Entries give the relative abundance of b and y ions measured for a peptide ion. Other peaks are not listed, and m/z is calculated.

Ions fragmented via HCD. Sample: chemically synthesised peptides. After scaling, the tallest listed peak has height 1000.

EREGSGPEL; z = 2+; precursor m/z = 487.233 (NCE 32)
132.102  330 (y1)
286.151  30 (b2)
308.638  20 (b6(2+))
357.164  20 (b7(2+))
358.197  70 (y3)
472.215  30 (b4)
559.247  100 (b5)
616.269  1000 (b6)
713.321  30 (b7)
842.364  550 (b8)

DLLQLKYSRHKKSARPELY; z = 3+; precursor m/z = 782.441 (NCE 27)
229.118  600 (b2)
342.202  400 (b3)
470.261  200 (b4)
691.899  600 (b11(2+))
736.410  200 (y12(2+))
817.942  800 (y13(2+))
881.989  1000 (y14(2+))
938.531  800 (y15(2+))
963.526  200 (y8)
1002.560  600 (y16(2+))
1059.103  200 (y17(2+))

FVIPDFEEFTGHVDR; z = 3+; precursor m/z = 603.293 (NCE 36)
175.119  460 (y1)
247.144  1000 (b2)
263.640  30 (y4(2+))
290.146  110 (y2)
342.675  40 (y6(2+))
389.214  120 (y3)
480.730  40 (y8(2+))
526.273  140 (y4)
583.295  380 (y5)
618.786  40 (y10(2+))
684.342  530 (y6)
724.826  210 (y12(2+))
831.411  590 (y7)
960.453  550 (y8)
1089.496  290 (y9)
1236.564  210 (y10)
1351.591  190 (y11)
1448.644  30 (y12)

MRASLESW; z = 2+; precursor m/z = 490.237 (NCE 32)
205.097  640 (y1)
288.149  50 (b2)
292.129  480 (y2)
359.186  20 (b3)
446.218  100 (b4)
559.302  290 (b5)
688.345  1000 (b6)
775.377  500 (b7)

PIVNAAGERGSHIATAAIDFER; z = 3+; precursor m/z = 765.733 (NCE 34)
175.119  280 (y1)
211.144  680 (b2)
226.119  20 (y3(2+))
304.162  10 (y2)
310.213  120 (b3)
424.255  70 (b4)
451.230  510 (y3)
483.262  10 (b10(2+))
495.293  40 (b5)
526.778  20 (b11(2+))
566.257  60 (y4)
595.307  250 (b12(2+))
651.849  50 (b13(2+))
679.341  80 (y5)
687.368  50 (b14(2+))
737.892  10 (b15(2+))
750.378  140 (y6)
772.402  70 (y14(2+))
773.410  20 (b16(2+))
808.929  10 (b17(2+))
821.415  130 (y7)
836.924  10 (y15(2+))
865.434  150 (y16(2+))
900.953  270 (y17(2+))
922.463  230 (y8)
936.472  230 (y18(2+))
993.500  1000 (y9)
1043.027  910 (y20(2+))
1052.548  60 (b11)
1099.569  170 (y21(2+))
1106.584  90 (y10)
1189.607  50 (b12)
1243.643  20 (y11)
1387.696  50 (y13)

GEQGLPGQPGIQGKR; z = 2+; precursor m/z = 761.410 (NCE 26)
175.119  20 (y1)
187.071  70 (b2)
315.130  40 (b3)
360.235  20 (y3)
372.151  110 (b4)
485.235  210 (b5)
488.294  30 (y4)
519.296  250 (y10(2+))
575.838  30 (y11(2+))
604.349  40 (y12(2+))
668.378  80 (y13(2+))
755.452  300 (y7)
767.368  90 (b8)
883.511  10 (y8)
940.532  40 (y9)
1034.526  10 (b11)
1037.585  1000 (y10)
1207.691  30 (y12)

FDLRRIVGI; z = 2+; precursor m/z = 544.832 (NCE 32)
132.102  20 (y1)
189.123  50 (y2)
263.103  20 (b2)
357.243  170 (y6(2+))
413.785  1000 (y7(2+))
450.774  10 (b7(2+))
479.285  20 (b8(2+))
557.377  10 (y5)

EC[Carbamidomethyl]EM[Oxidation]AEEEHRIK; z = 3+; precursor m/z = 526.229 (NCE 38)
147.113  239 (y1)
260.197  174 (y2)
277.182  293 (y4(2+))
290.081  207 (b2)
341.703  163 (y5(2+))
406.225  239 (y6(2+))
416.298  511 (y3)
419.123  22 (b3)
470.746  337 (y7(2+))
506.265  1000 (y8(2+))
553.357  957 (y4)
579.782  402 (y9(2+))
644.304  228 (y10(2+))
682.399  598 (y5)
724.319  22 (y11(2+))
811.442  728 (y6)
940.485  391 (y7)
1011.522  500 (y8)